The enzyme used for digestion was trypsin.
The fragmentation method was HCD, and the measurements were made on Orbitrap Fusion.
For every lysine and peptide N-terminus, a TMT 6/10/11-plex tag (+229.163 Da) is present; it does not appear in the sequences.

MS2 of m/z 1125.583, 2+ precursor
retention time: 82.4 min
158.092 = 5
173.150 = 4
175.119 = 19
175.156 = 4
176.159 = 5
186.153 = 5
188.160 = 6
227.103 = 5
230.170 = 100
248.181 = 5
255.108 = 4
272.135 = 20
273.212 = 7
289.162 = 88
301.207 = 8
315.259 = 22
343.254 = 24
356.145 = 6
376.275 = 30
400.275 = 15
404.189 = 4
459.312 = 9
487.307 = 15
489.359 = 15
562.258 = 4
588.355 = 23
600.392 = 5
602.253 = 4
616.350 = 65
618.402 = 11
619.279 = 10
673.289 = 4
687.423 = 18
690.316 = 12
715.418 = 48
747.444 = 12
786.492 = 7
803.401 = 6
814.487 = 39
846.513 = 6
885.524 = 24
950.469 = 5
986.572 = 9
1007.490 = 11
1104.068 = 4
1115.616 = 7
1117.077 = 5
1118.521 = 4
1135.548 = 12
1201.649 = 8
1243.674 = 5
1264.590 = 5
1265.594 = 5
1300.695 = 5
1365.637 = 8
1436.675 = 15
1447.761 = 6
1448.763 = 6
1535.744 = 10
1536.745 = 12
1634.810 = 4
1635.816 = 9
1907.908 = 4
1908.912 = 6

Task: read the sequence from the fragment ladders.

With a charge of 2+, the precursor at m/z 1125.583 amounts to 2249.151 Da as a neutral molecule.

y ladder, read from the C-terminal end, beginning with water plus a proton (19.018):
y1 175.119: +156.101 = R
y2 289.162: +114.043 = N
y3 404.189: +115.027 = D
y5 562.258: +158.069 = a gap (could be A + S, or G + T, in either order)
y6 619.279: +57.021 = G
y7 690.316: +71.037 = A
y8 803.401: +113.085 = L/I
y9 950.469: +147.068 = F
y10 1007.490: +57.021 = G
y11 1135.548: +128.058 = Q
y12 1264.590: +129.042 = E
y13 1365.637: +101.047 = T
y14 1436.675: +71.038 = A
y15 1535.744: +99.069 = V
y16 1634.810: +99.066 = V
y? 1907.908: +273.098 = a gap (could be S + W, in either order)
From the end of the y ladder to the whole peptide (MH+): 342.25 = L/I with the terminal +229.16

Here is the b series, read from the N-terminus and starting from a proton (1.007):
b1 343.254: +342.247 = L/I with the terminal +229.16
b2 400.275: +57.021 = G
b3 487.307: +87.032 = S
b4 616.350: +129.043 = E
b5 715.418: +99.068 = V
b6 814.487: +99.069 = V
b7 885.524: +71.037 = A
b8 986.572: +101.048 = T
b9 1115.616: +129.044 = E
b10 1243.674: +128.058 = Q
b11 1300.695: +57.021 = G
b12 1447.761: +147.066 = F

Combined: LGSEVVATEQGFLAG<gap 158.069>DNR. These steps give only the mass of each gap. L stands for leucine or isoleucine, which have the same mass.

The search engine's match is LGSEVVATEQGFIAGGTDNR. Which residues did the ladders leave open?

The gap of 158.069 is GT, calculated 158.069.
Calculated mass 2249.149 Da; observed 2249.151 Da.

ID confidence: 0.99
Assigned peaks: 158.092 = y1-NH3; 175.119 = y1; 230.170 = tag ion; 272.135 = y2-NH3; 289.162 = y2; 315.259 = a1; 343.254 = b1; 400.275 = b2; 404.189 = y3; 459.312 = a3; 487.307 = b3; 562.258 = y5; 588.355 = a4; 602.253 = y6-NH3; 616.350 = b4; 619.279 = y6; 673.289 = y7-NH3; 687.423 = a5; 690.316 = y7; 715.418 = b5; 786.492 = a6; 803.401 = y8; 814.487 = b6; 885.524 = b7; 950.469 = y9; 986.572 = b8; 1007.490 = y10; 1115.616 = b9; 1117.077 = parent-NH3++; 1118.521 = y11-NH3; 1135.548 = y11; 1243.674 = b10; 1264.590 = y12; 1265.594 = y12 isotope; 1300.695 = b11; 1365.637 = y13; 1436.675 = y14; 1447.761 = b12; 1448.763 = b12 isotope; 1535.744 = y15; 1536.745 = y15 isotope; 1634.810 = y16; 1907.908 = y19; 1908.912 = y19 isotope